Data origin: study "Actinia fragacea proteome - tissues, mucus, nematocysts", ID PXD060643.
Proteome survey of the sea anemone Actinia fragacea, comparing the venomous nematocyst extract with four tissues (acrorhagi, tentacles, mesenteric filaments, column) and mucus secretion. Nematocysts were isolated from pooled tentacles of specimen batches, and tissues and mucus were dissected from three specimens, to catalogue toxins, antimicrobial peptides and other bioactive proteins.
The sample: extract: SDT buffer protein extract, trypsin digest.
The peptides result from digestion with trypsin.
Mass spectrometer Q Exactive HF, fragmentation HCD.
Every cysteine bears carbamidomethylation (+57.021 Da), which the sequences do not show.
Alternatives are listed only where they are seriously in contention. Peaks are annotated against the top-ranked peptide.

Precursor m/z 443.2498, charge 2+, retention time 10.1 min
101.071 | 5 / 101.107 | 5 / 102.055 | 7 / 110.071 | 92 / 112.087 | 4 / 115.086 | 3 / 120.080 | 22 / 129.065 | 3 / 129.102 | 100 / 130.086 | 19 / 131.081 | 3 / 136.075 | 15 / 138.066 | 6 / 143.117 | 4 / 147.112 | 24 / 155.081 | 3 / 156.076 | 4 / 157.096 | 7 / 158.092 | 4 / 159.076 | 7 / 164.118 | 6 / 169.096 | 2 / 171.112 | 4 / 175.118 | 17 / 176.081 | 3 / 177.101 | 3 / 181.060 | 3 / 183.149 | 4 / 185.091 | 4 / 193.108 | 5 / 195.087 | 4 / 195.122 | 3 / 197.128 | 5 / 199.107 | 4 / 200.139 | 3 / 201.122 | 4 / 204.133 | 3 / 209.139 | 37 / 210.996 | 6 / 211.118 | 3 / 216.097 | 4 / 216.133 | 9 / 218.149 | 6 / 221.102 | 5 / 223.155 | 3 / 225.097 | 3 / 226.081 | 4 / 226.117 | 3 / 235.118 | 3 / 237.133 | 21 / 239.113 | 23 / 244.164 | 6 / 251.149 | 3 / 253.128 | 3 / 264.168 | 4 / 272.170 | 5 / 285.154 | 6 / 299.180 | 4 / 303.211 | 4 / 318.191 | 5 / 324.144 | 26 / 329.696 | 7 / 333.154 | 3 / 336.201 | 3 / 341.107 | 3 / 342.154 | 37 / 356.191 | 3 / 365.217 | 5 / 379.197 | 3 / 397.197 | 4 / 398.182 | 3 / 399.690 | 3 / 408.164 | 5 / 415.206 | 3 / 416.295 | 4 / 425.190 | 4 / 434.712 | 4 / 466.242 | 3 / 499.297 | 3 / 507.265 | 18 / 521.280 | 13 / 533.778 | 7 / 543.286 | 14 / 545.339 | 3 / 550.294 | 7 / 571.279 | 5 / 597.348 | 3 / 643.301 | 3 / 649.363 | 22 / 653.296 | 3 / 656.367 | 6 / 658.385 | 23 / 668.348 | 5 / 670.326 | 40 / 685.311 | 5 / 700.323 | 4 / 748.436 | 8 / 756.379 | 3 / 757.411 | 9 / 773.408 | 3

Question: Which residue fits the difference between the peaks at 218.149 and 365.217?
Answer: Gap: 147.068 | Match: phenylalanine (F) | Residue mass: 147.068

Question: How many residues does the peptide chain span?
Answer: Its length is 8 residues.

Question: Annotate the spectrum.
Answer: 147.11 y1 +K; 218.15 y2 +A; 365.22 y3 +F; 550.29 y5 +GQ; 649.36 y6 +V; 748.44 y7 +V; 237.13 b2 +HV; 336.20 b3 +V; 521.28 b5 +GQ; 668.35 b6 +F; 129.10 y1-18; 130.09 y1-17; 200.14 y2-18; 201.12 y2-17; 318.19 b3-18; 209.14 a2; 285.15 int(VGQ); 333.15 int(GQF); 101.07 imm(Q); 101.11 imm(K); 110.07 imm(H); 120.08 imm(F)

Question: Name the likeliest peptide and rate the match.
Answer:
  HVVGQFAK (99%)